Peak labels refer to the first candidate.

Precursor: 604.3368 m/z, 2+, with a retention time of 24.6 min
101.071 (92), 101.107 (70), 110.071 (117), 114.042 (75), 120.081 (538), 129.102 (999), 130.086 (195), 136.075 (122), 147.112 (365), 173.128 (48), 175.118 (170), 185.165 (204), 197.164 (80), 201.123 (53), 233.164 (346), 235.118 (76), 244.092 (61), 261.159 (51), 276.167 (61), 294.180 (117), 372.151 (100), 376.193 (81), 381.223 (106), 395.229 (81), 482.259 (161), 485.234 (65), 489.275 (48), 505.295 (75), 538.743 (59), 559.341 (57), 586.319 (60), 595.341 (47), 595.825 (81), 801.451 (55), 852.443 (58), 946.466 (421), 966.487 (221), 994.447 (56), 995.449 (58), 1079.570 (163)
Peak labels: 147.112: y(1) +K, 294.180: y(2) +F, 395.229: y(3) +T, 482.259: y(4) +S, 595.341: y(5) +I, 852.443: y(7) +EQ, 966.487: y(8) +N, 1079.570: y(9) +L, 129.102: y(1)-H2O, 130.086: y(1)-NH3, 276.167: y(2)-H2O, 101.107: a(1), 595.825: p-NH3^2, 372.151: internal NEQ, 485.234: internal LNEQ, 101.071: imm. Q, 120.081: imm. F
Suggested sequence: KLNEQISTFK
Estimated confidence: 0.99
Alternatives: none in contention
Molecular formula: C54H90N14O17; Monoisotopic mass: 1206.6608 Da; Bond coverage: 8 of 9

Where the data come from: Sample from Actinia fragacea. Proteome survey of the sea anemone Actinia fragacea, comparing the venomous nematocyst extract with four tissues (acrorhagi, tentacles, mesenteric filaments, column) and mucus secretion. Nematocysts were isolated from pooled tentacles of specimen batches, and tissues and mucus were dissected from three specimens, to catalogue toxins, antimicrobial peptides and other bioactive proteins. The sample: material: nematocysts; extract: SDT buffer protein extract, trypsin digest. The enzyme used for digestion was trypsin. Instrument = Q Exactive HF.